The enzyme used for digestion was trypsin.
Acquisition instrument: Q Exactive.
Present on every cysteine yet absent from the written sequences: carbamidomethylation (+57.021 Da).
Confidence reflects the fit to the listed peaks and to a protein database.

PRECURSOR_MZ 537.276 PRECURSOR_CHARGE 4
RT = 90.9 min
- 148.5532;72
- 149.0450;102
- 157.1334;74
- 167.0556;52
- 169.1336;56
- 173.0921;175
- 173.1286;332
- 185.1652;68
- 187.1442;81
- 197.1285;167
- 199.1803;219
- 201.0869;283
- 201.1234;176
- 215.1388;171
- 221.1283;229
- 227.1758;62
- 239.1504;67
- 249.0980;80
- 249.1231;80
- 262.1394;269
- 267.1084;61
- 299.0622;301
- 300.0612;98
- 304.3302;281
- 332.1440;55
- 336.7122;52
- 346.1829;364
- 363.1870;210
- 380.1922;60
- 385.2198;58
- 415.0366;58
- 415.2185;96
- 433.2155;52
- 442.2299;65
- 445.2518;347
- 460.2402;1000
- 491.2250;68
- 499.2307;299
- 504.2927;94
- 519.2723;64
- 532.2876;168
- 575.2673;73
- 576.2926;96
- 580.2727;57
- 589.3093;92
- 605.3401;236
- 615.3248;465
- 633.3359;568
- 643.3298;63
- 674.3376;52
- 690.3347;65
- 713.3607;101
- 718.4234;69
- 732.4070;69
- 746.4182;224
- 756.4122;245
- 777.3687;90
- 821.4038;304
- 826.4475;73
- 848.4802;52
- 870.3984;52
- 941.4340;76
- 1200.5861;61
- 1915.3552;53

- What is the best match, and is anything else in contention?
  VREFTLAEIEHFVDPTDK 99%

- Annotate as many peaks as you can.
  460.2402 → y4
633.3359 → b5
615.3248 → b5-H2O
821.4038 → y7
499.2307 → internal-HFVD
262.1394 → y2
605.3401 → a5
746.4182 → b6
363.1870 → y3
173.0921 → y3-H2O++
532.2876 → b4
415.2185 → internal-TLAE
504.2927 → a4
941.4340 → y8-NH3
575.2673 → y5
718.4234 → a6
239.1504 → b2-NH3
442.2299 → y4-H2O
1200.5861 → y10
380.1922 → internal-IEH
385.2198 → b3
674.3376 → y6

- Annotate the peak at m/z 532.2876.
  Peak at m/z 532.2876, assigned b4: the first 4 residues (VREF), charge 1+.

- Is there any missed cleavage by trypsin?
  Missed cleavage count: 1; located after R2.